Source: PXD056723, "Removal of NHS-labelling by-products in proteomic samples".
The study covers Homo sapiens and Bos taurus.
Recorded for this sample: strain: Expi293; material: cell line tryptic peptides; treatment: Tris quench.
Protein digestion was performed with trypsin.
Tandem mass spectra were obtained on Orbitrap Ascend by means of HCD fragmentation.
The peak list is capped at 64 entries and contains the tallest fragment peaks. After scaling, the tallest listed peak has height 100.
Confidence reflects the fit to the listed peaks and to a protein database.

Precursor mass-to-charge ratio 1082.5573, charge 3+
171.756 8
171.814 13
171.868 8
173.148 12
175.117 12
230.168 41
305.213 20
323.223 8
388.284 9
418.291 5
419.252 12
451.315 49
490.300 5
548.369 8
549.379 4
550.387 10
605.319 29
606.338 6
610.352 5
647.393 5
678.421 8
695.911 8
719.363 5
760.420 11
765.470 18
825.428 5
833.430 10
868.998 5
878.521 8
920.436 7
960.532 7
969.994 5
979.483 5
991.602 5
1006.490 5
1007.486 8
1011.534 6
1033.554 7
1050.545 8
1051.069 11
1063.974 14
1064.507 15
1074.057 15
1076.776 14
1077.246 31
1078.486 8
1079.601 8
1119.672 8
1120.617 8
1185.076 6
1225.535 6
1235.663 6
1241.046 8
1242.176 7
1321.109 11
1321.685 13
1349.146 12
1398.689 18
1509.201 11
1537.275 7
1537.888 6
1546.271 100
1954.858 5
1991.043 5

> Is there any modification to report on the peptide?
Yes. Modification entry: a TMTpro tag on the N-terminus and a TMTpro tag on K24.

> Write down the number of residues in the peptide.
The peptide has 24 residues.

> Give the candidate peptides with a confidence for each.
[TMTpro]-NADNNSSAFTALSEERDQLLSQVK[TMTpro] (confident)

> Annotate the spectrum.
intact tag 305.213, b1 419.252, y1 451.315, b2 490.300, y2 550.387, b3 605.319, y9++ 695.911, b4 719.363, y4 765.470, b6 920.436, y14++ 960.532, b16++ 1006.490, b7 1007.486

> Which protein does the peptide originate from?
Golgin subfamily B member 1 (GOLGB1, Q14789, Homo sapiens), residues 731 to 754.

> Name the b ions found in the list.
b1, b2, b3, b4, b6, b7 and b16.

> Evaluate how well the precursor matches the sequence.
The mass error is -9.9 ppm, as the calculated m/z is 1082.5680.